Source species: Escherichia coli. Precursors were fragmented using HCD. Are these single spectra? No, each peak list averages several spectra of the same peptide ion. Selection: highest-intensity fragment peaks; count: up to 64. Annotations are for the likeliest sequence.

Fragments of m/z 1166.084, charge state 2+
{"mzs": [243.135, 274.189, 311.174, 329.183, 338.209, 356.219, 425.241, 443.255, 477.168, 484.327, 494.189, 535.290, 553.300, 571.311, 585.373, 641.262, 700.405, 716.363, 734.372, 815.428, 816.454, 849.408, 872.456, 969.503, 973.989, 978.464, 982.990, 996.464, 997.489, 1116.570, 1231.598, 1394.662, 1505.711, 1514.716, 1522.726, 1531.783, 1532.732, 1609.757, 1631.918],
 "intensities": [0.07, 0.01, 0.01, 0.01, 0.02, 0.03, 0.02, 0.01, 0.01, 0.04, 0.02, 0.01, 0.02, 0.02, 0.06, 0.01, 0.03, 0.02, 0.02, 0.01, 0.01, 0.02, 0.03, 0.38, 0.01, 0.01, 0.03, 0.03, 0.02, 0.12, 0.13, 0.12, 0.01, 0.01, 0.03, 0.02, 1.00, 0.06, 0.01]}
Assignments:
y2 +VR	274.189
y4 +PI	484.327
y5 +T	585.373
y6 +D	700.405
y7 +D	815.428
y8 +G	872.456
y9 +P	969.503
y10 +F	1116.570
y11 +D	1231.598
y12 +Y	1394.662
y13 +Q	1522.726
y14 +S	1609.757
y17 2+ +ELL	982.990
y13-NH3	1505.711
y17-H2O 2+	973.989
internal EL	243.135
internal LSQ-H2O	311.174
internal LSQ	329.183
internal ELL-H2O	338.209
internal ELL	356.219
internal ELLS	443.255
internal SQYD	494.189
Peptide candidates:
#1 E[Glu->pyro-Glu]VRELLSQYDFPGDDTPIVR (firm)
PTMs: cyclisation to pyroglutamate on E1
Cleavages seen: 13 of 19
Stretches of unproven order: E1-R3, E4-L6, P17-I18, V19-R20